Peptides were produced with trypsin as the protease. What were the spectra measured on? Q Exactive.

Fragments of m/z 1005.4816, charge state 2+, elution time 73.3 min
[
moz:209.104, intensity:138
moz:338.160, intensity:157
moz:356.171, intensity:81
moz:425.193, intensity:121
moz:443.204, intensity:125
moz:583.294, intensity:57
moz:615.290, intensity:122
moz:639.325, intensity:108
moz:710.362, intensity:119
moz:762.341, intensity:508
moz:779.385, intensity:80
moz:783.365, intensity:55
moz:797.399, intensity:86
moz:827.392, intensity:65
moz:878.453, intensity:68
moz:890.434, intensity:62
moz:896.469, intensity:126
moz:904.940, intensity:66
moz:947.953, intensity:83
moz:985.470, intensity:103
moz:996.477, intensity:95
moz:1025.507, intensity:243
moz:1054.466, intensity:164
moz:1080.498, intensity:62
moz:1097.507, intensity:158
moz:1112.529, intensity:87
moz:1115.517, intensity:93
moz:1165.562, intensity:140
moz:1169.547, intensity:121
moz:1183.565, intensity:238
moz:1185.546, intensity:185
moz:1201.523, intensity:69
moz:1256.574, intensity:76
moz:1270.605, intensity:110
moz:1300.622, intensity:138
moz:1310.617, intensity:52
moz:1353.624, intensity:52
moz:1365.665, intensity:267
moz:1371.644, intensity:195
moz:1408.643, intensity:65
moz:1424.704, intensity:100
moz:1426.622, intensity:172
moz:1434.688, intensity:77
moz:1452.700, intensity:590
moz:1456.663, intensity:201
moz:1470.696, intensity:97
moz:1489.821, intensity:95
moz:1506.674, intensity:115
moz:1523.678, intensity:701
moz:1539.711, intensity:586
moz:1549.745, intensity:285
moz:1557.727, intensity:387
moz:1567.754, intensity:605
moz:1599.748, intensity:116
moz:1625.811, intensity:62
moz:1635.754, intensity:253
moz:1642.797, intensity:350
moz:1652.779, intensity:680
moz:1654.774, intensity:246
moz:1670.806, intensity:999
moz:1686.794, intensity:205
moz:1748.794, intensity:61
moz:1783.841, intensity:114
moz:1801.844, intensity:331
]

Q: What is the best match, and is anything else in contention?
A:
1. HAFSPVASVESASGETLHSP | 0.99

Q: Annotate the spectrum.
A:
- b2, 209.104
- b3-H2O, 338.160
- b3, 356.171
- b4-H2O, 425.193
- b4, 443.204
- b12-H2O^2, 583.294
- b6, 639.325
- b7, 710.362
- b8-H2O, 779.385
- b8, 797.399
- y8, 827.392
- b9-H2O, 878.453
- b9, 896.469
- b19^2, 947.953
- y10, 985.470
- precursor-H2O^2, 996.477
- b10, 1025.507
- b11, 1112.529
- b12-H2O, 1165.562
- b12, 1183.565
- b13, 1270.605
- y13, 1300.622
- y14-H2O, 1353.624
- y14, 1371.644
- y15-H2O, 1452.700
- b15, 1456.663
- y15, 1470.696
- b16-H2O, 1539.711
- y16-H2O, 1549.745
- b16, 1557.727
- y16, 1567.754
- b17-H2O, 1652.779
- y17, 1654.774
- b17, 1670.806
- y18-H2O, 1783.841
- y18, 1801.844

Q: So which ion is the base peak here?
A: The peak at m/z 1670.806 is assigned to b17, which represents the first 17 residues (HAFSPVASVESASGETL), charge 1+.